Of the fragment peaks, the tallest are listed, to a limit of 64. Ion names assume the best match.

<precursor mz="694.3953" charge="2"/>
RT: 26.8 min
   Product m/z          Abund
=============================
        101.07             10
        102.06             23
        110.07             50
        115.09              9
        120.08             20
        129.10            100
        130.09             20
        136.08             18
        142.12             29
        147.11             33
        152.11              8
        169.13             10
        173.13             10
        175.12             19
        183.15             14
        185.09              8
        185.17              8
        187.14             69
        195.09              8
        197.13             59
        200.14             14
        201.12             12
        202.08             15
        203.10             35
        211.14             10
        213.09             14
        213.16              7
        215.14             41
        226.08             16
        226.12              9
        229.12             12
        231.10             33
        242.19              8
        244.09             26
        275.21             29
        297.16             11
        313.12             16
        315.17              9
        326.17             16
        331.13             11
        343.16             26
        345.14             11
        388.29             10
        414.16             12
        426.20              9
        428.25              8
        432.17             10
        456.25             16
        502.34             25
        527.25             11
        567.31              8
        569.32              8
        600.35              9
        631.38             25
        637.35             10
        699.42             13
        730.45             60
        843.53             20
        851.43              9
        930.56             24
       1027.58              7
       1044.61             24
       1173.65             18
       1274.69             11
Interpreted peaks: y1 147.11 | y2 275.21 | y3 388.29 | y4 502.34 | y5 631.38 | y6 730.45 | y7 843.53 | y8 930.56 | y9 1044.61 | y10 1173.65 | y11 1274.69 | b2 215.14 | y1-H2O 129.10 | y1-NH3 130.09 | y9-NH3 1027.58 | b2-H2O 197.13 | b3-H2O 326.17 | b5-H2O 527.25 | a2 187.14 | int. SI-CO 173.13 | int. IV-CO 185.17 | int. SI 201.12 | int. NS 202.08 | int. TE-CO 203.10 | int. TE-H2O 213.09 | int. IV 213.16 | int. EN-H2O 226.08 | int. VE 229.12 | int. TE 231.10 | int. LK 242.19 | int. EN 244.09 | int. NSI-H2O 297.16 | int. ENS-H2O 313.12 | int. NSI 315.17 | int. ENS 331.13 | int. VEN 343.16 | int. TEN 345.14 | int. TENS 432.17 | int. IVEN 456.25 | immonium E 102.06
Ranked matches: {"ITENSIVENLKK": "99%"}
Precursor mass error: +3.0 ppm | Intensity explained: 74% | Bonds covered: 11 of 11 | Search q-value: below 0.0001 | From protein: Unconventional myosin-Ie (MYO1E, Q12965) | Species: Homo sapiens | Order taken from the database: none

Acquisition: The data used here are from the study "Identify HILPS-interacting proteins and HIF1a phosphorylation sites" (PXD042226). In terms of species, the sample is from Homo sapiens. Digest: trypsin. Acquisition: HCD on Q Exactive.